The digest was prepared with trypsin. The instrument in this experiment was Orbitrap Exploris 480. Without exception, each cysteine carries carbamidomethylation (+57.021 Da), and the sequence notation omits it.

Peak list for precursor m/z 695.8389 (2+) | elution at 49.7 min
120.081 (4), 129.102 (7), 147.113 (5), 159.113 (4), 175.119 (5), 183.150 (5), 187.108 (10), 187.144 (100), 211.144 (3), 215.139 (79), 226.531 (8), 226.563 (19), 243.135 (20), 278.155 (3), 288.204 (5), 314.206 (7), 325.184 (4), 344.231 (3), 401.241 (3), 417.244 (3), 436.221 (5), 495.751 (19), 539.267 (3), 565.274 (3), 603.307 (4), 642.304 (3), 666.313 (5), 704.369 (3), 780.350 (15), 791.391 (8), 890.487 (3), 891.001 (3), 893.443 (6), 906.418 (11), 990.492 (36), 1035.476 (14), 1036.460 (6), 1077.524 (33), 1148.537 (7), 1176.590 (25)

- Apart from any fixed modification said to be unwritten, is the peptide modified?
  No.

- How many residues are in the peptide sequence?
  The peptide has 12 residues.

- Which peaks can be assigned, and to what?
  215.139 a2, 243.135 b2, 1035.476 y9, 906.418 y8, 791.391 y7, 1148.537 y10, 175.119 y1, 288.204 y2, 603.307 y5, 704.369 y6, 417.244 y3

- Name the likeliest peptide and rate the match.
  LEIEDSTADELR
Certainty: very high, 99%
Probably mixed in: TIVSPLNTESAMK [z=2] - 147.113 y1, 278.155 y2, 314.206 b3, 401.241 b4, 436.221 y4, 666.313 y6, 893.443 y8, 990.492 y9, 1077.524 y10, 1176.590 y11